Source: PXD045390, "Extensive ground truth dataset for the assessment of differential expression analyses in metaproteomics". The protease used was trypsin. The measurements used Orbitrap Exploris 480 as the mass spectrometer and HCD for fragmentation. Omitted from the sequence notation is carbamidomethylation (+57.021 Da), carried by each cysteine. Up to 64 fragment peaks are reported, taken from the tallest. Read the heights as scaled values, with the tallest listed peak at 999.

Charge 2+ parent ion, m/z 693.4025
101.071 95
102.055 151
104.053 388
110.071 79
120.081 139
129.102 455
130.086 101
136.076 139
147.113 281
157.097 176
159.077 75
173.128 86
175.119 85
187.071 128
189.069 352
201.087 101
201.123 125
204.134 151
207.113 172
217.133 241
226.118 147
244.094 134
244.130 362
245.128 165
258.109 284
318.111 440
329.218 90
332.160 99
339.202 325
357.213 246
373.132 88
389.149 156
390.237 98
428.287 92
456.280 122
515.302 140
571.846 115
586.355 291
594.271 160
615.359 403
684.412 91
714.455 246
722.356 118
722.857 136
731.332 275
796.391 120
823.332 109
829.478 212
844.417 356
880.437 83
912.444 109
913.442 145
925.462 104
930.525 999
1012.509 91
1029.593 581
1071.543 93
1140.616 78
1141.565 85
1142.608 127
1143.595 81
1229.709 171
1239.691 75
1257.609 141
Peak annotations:
147.113 y1 +K
390.237 y4 +SGV
586.355 y6 +PV
714.455 y7 +K
829.478 y8 +D
930.525 y9 +T
1029.593 y10 +V
515.302 y10^2
571.846 y11^2 +L
1229.709 y12 +S
615.359 y12^2
157.097 b2 +GV
244.130 b3 +S
357.213 b4 +L
456.280 b5 +V
1140.616 b12
1239.691 b13 +V
130.086 y1-NH3
226.118 b3-H2O
339.202 b4-H2O
129.102 a2
329.218 a4
428.287 a5
173.128 SL-CO internal
201.123 SL internal
Best hit: GVSLVTDKPVSGVK (0.99)
Mods: none
Theoretical neutral mass: 1384.7926 Da
Precursor error: -1.5 ppm
Explained intensity: 50%
Backbone bonds with an ion: 10 of 13
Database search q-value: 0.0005
Peptide ends: one end was not made by the enzyme
Stretches of unproven order: G1-V2, P9-V10, S11-G12